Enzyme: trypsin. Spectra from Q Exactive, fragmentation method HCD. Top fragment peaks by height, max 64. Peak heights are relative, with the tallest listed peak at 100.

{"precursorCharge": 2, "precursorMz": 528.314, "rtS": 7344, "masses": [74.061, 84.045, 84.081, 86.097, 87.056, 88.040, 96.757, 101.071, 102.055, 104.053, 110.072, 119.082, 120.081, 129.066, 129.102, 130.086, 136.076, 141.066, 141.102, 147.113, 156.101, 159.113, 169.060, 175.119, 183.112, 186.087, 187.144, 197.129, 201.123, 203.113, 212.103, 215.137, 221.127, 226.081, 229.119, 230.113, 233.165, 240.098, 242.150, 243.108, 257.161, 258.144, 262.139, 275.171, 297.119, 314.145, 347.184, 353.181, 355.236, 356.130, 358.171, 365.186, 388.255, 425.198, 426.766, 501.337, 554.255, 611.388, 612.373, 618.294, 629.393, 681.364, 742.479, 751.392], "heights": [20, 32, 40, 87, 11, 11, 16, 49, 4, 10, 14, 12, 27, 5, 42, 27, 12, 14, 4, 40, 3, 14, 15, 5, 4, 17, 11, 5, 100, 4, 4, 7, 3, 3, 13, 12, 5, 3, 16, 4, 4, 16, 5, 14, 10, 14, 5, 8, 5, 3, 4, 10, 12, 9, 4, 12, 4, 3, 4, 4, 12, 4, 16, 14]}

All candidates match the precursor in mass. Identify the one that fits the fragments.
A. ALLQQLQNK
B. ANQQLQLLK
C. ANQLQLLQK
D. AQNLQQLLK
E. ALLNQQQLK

Result: C, ANQLQLLQK.

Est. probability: 99%
Annotated peaks:
84.045 → Q-NH3 immonium
84.081 → K-NH3 immonium
86.097 → L/I immonium
87.056 → N immonium
101.071 → Q immonium
129.102 → y1-H2O
130.086 → y1-NH3
147.113 → y1
169.060 → b2-NH3
186.087 → b2
257.161 → y2-H2O
258.144 → y2-NH3
275.171 → y2
297.119 → b3-NH3
314.145 → b3
355.236 → internal-LQL
388.255 → y3
501.337 → y4
612.373 → y5-NH3
629.393 → y5
742.479 → y6